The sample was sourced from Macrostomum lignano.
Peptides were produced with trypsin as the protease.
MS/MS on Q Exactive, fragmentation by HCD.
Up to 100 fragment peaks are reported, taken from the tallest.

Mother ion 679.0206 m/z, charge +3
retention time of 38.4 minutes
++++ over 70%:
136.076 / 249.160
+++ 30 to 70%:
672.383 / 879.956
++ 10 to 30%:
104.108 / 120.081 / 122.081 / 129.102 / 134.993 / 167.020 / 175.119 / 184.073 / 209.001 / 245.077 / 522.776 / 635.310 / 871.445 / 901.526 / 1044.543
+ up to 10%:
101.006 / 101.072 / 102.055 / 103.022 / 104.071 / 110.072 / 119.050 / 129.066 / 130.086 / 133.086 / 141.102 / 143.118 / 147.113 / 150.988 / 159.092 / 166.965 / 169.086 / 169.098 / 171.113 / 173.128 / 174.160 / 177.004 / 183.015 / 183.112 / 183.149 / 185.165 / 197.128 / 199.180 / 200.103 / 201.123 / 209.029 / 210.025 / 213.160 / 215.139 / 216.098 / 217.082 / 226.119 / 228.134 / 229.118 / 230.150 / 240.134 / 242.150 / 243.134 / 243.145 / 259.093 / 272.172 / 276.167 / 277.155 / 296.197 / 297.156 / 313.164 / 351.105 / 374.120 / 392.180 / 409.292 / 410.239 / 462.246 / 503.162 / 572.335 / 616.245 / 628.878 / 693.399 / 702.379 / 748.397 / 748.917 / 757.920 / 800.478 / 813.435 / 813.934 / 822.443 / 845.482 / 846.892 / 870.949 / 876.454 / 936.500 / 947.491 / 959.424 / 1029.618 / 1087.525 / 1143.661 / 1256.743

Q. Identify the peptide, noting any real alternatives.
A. YIDEEELNKTKPIWTR
Confidence: 99%

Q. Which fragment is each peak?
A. {"102.055": "immonium E", "136.076": "immonium Y", "159.092": "immonium W", "175.119": "y1", "201.123": "int(ID-28)", "215.139": "int(EL-28)", "217.082": "int(DE-28)", "228.134": "int(LN)", "229.118": "int(ID)", "230.150": "int(KT)", "243.134": "int(EL)", "243.145": "int(NK)", "245.077": "int(DE)", "249.160": "a2", "259.093": "int(EE)", "276.167": "y2", "277.155": "b2", "374.120": "int(DEE)", "392.180": "b3", "462.246": "y3", "503.162": "int(DEEE)", "572.335": "y9^2", "628.878": "y10^2", "672.383": "y5", "693.399": "y11^2", "748.917": "y12-18^2", "757.920": "y12^2", "800.478": "y6", "813.435": "y13-18^2", "813.934": "y13-17^2", "822.443": "y13^2", "870.949": "y14-18^2", "871.445": "b14-18^2", "879.956": "y14^2", "901.526": "y7", "936.500": "y15^2", "1029.618": "y8", "1143.661": "y9", "1256.743": "y10"}

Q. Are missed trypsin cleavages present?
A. 1 (after K9).

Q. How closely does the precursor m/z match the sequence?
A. The calculated value is m/z 679.0213, and the resulting error is -1.1 ppm.

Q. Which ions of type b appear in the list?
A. b2 and b3.